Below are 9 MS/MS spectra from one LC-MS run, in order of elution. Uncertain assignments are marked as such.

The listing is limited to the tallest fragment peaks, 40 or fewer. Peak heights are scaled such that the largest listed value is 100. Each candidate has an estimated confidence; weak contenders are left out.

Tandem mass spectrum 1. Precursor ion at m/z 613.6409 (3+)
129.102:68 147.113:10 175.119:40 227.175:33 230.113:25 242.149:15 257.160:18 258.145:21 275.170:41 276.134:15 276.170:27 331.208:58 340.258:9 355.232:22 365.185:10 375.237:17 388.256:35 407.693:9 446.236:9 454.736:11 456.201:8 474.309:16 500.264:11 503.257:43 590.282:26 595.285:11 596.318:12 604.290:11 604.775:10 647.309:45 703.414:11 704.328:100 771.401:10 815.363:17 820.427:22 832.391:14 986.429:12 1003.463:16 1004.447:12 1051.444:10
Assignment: FKVVTQMGNQGGSGDGVR selected as M+2 (confident)
Fragment assignments: y1 (175.119), int. TQ (230.113), y2-17 (257.160), b2 (276.170), y3 (331.208), b3 (375.237), y9-18^2 (407.693), y4 (446.236), b4 (474.309), y5 (503.257), y6 (590.282), y7 (647.309), b6 (703.414), y8 (704.328), y9-17 (815.363), y9 (832.391), y11-17 (986.429), y11 (1003.463)

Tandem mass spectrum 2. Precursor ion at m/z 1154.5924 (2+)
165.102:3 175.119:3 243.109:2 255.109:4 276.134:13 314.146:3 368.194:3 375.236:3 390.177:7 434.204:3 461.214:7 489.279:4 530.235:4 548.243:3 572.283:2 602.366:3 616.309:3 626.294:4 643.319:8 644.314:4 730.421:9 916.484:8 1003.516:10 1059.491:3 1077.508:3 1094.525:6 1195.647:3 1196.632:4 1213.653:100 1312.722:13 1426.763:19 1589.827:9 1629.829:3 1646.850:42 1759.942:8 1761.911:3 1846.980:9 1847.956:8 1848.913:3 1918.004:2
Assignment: FQNASIGYNVPLSGEGALNSLR selected as M+1 (confident)
Fragment assignments: y1 (175.119), int. QN (243.109), b2 (276.134), int. QNA (314.146), y3 (375.236), b3 (390.177), int. GYNV (434.204), b4 (461.214), y4 (489.279), b5-18 (530.235), b5 (548.243), y5 (602.366), b6-18 (643.319), y7 (730.421), y9 (916.484), y10 (1003.516), b10-17 (1077.508), b10 (1094.525), y12-18 (1195.647), y12-17 (1196.632), y12 (1213.653), y13 (1312.722), y14 (1426.763), y15 (1589.827), y16-17 (1629.829), y16 (1646.850), y17 (1759.942), y18 (1846.980), y19 (1918.004)

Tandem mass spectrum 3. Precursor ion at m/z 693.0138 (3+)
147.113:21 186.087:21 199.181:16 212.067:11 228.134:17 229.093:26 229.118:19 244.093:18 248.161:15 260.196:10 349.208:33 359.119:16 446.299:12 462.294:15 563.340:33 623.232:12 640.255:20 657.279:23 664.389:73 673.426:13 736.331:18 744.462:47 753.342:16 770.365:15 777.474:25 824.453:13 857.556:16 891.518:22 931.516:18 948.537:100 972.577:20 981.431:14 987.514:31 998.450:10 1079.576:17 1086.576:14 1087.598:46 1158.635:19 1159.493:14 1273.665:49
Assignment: ANN(deam)QDLINNMGNLTTLTTK (possible); else ANNQ(deam)DLINNMGNLTTLTTK (unlikely); else AN(deam)NQDLINNMGNLTTLTTK (unlikely)
Fragment assignments, assuming the first: y1 (147.113), b2 (186.087), int. IN (228.134), int. NN (229.093), int. DL (229.118), int. N(deam)Q (244.093), y2 (248.161), y3 (349.208), int. N(deam)QD (359.119), y4 (462.294), y5 (563.340), b6-17 (640.255), b6 (657.279), y6 (664.389), b7-17 (753.342), b7 (770.365), y7 (777.474), y8 (891.518), y9-17 (931.516), y9 (948.537), b9-17 (981.431), b9 (998.450), y10 (1079.576)

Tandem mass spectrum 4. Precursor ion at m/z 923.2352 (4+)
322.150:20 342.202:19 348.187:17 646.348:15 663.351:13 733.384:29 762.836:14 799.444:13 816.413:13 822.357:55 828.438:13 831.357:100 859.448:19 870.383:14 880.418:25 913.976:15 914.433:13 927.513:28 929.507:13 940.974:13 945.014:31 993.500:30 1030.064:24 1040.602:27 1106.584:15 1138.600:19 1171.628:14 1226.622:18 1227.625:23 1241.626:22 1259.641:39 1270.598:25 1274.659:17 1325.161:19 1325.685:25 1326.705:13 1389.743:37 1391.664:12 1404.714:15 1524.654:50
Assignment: IVKDELTQLMGGESEGINLSGKPSVILM(ox)SGLQGSGK selected as M+1 (probable)
Fragment assignments: y4 (348.187), y7 (646.348), y8 (733.384), y9 (880.418), b8 (927.513), y10-64 (929.507), y19^2 (945.014), y10 (993.500), y21^2 (1030.064), b9 (1040.602), y11 (1106.584), b10 (1171.628), y26^2 (1259.641), y27^2 (1325.161), y14 (1389.743)

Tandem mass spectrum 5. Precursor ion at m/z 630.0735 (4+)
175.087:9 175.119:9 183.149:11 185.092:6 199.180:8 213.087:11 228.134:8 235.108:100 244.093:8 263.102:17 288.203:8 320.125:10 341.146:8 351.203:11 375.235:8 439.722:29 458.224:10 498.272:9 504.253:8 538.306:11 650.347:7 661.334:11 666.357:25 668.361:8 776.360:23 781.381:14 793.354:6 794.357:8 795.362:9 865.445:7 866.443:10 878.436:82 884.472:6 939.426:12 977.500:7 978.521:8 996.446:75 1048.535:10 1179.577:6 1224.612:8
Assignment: ETLNPILENEAIMAVPDQYSIR selected as M+1 (confident)
Fragment assignments: y1 (175.119), b2-18 (213.087), y2 (288.203), int. PDQ (341.146), y3 (375.235), y7^2 (439.722), b4 (458.224), b6-18 (650.347), y5 (666.357), b6 (668.361), y6 (781.381), y7 (878.436), y8 (977.500), y9 (1048.535), y10 (1179.577), b11 (1224.612)

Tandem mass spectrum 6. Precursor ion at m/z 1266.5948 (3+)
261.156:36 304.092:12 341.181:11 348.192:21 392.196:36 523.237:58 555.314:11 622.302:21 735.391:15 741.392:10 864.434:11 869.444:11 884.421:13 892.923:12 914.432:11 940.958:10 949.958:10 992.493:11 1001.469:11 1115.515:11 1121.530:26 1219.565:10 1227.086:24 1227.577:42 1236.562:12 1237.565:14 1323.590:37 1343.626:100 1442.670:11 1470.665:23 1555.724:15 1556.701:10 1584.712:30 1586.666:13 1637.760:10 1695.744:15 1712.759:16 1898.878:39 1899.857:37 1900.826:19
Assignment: IAYVDQSHSNIDPDKTIWQNFSDEQELVMMGGK selected as M+2 (probable)
Fragment assignments: y3 (261.156), int. PDK (341.181), b3 (348.192), y4 (392.196), y5 (523.237), int. PDKTI (555.314), y6 (622.302), y7 (735.391), int. PDKTIW (741.392), y8 (864.434), b16-17^2 (884.421), b16^2 (892.923), b8 (914.432), b17-17^2 (940.958), y9 (992.493), b9 (1001.469), b10 (1115.515), y10 (1121.530), y21^2 (1227.086), y11 (1236.562), y11 iso1 (1237.565), y12 (1323.590), b12 (1343.626), y13 (1470.665), y14 (1584.712), y15-17 (1695.744), y15 (1712.759)

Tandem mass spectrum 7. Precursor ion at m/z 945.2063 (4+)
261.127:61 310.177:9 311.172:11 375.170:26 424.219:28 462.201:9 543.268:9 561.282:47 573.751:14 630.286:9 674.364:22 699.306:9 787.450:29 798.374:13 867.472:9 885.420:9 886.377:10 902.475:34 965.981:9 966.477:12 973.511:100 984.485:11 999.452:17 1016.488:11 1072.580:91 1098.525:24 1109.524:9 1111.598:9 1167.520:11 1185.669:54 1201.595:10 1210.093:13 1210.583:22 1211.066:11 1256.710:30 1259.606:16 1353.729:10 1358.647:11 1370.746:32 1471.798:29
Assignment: M(ox)LNSVDDFAHLVGGSWTTDNETNALVADLLHNYK selected as M+1 (confident)
Fragment assignments: b2 (261.127), y2 (310.177), b3-64 (311.172), b3 (375.170), y3 (424.219), b4 (462.201), b5-18 (543.268), y4 (561.282), b10^2 (573.751), b11^2 (630.286), y5 (674.364), y6 (787.450), y7 (902.475), y17^2 (965.981), y17^2 iso1 (966.477), y8 (973.511), y18^2 (1016.488), y9 (1072.580), y10 (1185.669), y22^2 (1210.093), y33^3 (1210.583), y11 (1256.710), y23^2 (1259.606), y12-17 (1353.729), b12 (1358.647), y12 (1370.746), y13 (1471.798)

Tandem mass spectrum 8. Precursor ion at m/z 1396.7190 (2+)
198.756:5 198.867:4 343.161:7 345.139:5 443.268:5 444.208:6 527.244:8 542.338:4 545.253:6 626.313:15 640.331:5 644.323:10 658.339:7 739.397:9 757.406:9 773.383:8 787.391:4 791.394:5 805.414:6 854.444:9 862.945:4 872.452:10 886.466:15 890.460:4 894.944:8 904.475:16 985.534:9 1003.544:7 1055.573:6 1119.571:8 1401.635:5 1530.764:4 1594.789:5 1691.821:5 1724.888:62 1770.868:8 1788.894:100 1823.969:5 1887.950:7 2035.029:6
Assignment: VGADTSIIFVPPAFAADAIM(ox)EAAEAGIK selected as M+1 (probable)
Fragment assignments: b4 (343.161), int. GADT (345.139), b5 (444.208), b7-18 (626.313), b7 (644.323), b8-18 (739.397), b8 (757.406), y18-64^2 (862.945), b9-18 (886.466), y18^2 (894.944), b9 (904.475), b10-18 (985.534), b10 (1003.544), y11-64 (1055.573), y11 (1119.571), y16 (1594.789), y17 (1691.821), y18-64 (1724.888), y18-18 (1770.868), y18 (1788.894), y19 (1887.950), y20 (2035.029)

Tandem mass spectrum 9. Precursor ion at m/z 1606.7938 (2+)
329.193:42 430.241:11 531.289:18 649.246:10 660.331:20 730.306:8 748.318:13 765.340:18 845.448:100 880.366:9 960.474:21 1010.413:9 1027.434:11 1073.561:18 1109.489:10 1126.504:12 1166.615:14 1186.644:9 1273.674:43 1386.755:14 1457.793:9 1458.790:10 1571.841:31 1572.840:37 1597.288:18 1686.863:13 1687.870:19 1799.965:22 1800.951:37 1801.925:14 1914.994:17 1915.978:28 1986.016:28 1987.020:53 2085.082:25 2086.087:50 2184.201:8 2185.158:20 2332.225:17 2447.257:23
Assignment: STYAENVDFVVADLDN(deam)AISLLDGKETTPGR selected as M+1 (possible); else STYAENVDFVVADLDNAISLLDGKETTPGR selected as M+2 (unlikely)
Fragment assignments, assuming the first: y3 (329.193), y4 (430.241), y5 (531.289), b6-17 (649.246), y6 (660.331), b7-17 (748.318), b7 (765.340), y8 (845.448), b8 (880.366), y9 (960.474), b9-17 (1010.413), b9 (1027.434), y10 (1073.561), b10-17 (1109.489), b10 (1126.504), y22^2 (1166.615), y11 (1186.644), y12 (1273.674), y13 (1386.755), y14 (1457.793), y14 iso1 (1458.790), y15 (1572.840), precursor-18^2 (1597.288), y16 (1687.870), y17 (1800.951), y18 (1915.978), y19 (1987.020), y20 (2086.087), y21 (2185.158), y22 (2332.225), y23 (2447.257)

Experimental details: Sample species: Maribacter sp. MAR_2009_72. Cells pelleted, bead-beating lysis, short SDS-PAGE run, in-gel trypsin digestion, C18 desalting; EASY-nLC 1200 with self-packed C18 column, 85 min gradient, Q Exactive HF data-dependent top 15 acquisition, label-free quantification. Sample details: strain: MAR_2009_72 (DSM 29384); material: cells; medium: HaHa_100V with 0.3 g/L casamino acids; treatment: galactose; dose: 2 g/L; time: harvest at OD600 0.25. The sample was digested using trypsin. Fragmentation: HCD; instrument: Q Exactive HF.